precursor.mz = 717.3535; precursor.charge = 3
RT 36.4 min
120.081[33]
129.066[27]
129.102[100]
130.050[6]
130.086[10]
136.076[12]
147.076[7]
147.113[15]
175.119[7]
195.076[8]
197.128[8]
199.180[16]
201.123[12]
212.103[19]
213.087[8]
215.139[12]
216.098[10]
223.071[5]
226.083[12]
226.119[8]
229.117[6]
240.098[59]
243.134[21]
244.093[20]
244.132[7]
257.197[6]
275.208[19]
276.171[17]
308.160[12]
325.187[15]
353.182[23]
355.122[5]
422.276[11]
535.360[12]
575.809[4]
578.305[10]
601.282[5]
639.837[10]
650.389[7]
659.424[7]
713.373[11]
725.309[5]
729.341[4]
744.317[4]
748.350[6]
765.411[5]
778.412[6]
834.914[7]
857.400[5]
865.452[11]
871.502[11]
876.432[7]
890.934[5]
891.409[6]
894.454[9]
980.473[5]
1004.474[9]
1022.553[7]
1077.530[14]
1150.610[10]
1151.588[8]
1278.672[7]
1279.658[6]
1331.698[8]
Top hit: [Gln->pyro-Glu]-QQLENEFGAGAKEDDIFKK - 0.99
Monoisotopic mass: 2149.0328 Da
Precursor mass error: +2.7 ppm
Intensity explained: 69%
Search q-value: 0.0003
Protein match: DUF1960-domain-containing protein (AA0117_g9394, A0A177D7Q7)
Precursor neutral mass: 2149.039 Da
Order not fixed by the main ion series: Q1-Q2, N5-E6, G8-A9, G10-A11
Identified fragments: y1-H2O+ = 129.102, b2+ = 240.098, imm(F) = 120.081, internal GA = 129.066, b3+ = 353.182, internal LE = 243.134, internal EN = 244.093, y2+ = 275.208, a2+ = 212.103, internal FK = 276.171, a3+ = 325.187, y1+ = 147.113, internal EN-H2O = 226.083, internal LE-CO = 215.139, y4+ = 535.360, internal DI-CO = 201.123, y3+ = 422.276, y13++ = 713.373, y12++ = 639.837, y10+ = 1150.610, y1-NH3+ = 130.086, internal EN-CO = 216.098, y7+ = 894.454, y15++ = 834.914, y8+ = 1022.553, y5+ = 650.389, y12+ = 1278.672, internal DI = 229.117, y2-H2O+ = 257.197, b2-NH3+ = 223.071, b6+ = 725.309, y6+ = 765.411, y10++ = 575.809

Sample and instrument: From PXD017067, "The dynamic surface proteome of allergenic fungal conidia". The sample: organism: Alternaria alternata; material: resting conidia. The digestion used trypsin. MS/MS acquired on Q Exactive.